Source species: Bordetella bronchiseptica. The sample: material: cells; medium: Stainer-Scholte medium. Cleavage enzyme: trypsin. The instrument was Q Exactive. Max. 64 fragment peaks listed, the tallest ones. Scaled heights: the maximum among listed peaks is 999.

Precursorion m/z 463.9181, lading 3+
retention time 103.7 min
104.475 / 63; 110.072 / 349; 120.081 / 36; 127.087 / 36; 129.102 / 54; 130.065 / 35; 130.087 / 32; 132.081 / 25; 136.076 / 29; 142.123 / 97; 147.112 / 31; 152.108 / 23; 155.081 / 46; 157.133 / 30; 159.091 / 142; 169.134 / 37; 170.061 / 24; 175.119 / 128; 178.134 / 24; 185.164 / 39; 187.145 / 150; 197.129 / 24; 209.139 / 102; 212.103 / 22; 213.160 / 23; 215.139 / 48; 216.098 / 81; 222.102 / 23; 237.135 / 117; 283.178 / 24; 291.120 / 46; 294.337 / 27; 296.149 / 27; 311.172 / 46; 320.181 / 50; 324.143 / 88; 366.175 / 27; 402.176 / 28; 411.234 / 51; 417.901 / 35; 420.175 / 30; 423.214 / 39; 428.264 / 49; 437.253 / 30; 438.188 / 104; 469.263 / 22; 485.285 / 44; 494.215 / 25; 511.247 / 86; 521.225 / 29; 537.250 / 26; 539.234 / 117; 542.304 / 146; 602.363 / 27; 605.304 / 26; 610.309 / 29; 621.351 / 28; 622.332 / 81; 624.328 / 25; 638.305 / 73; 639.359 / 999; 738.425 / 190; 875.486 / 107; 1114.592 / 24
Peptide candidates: {"ITNWHVPGGPGVR": "99%"}
Theoretical neutral mass: 1388.7313 Da; Share of listed intensity explained: 74%; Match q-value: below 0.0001; Protein match: Biotin carboxylase (accC_2, A0ABR4RIE3); Residues: 354-366; Stretches of unproven order: I1-T2, N3-W4, P10-V12
Assigned peaks: 175.12 is y1 | 428.26 is y4 | 485.29 is y5 | 542.30 is y6 | 639.36 is y7 | 320.18 is y7^2 | 738.43 is y8 | 875.49 is y9 | 215.14 is b2 | 411.23 is y4-17 | 622.33 is y7-17 | 197.13 is b2-18 | 311.17 is b3-18 | 187.15 is a2 | 127.09 is int. PG-28 | 155.08 is int. PG | 209.14 is int. HV-28 | 212.10 is int. PGG | 216.10 is int. TN | 237.14 is int. HV | 296.15 is int. WH-28 | 324.14 is int. WH | 366.18 is int. PGGPG | 402.18 is int. TNW | 423.21 is int. WHV | 438.19 is int. NWH | 539.23 is int. TNWH | 110.07 is imm H | 159.09 is imm W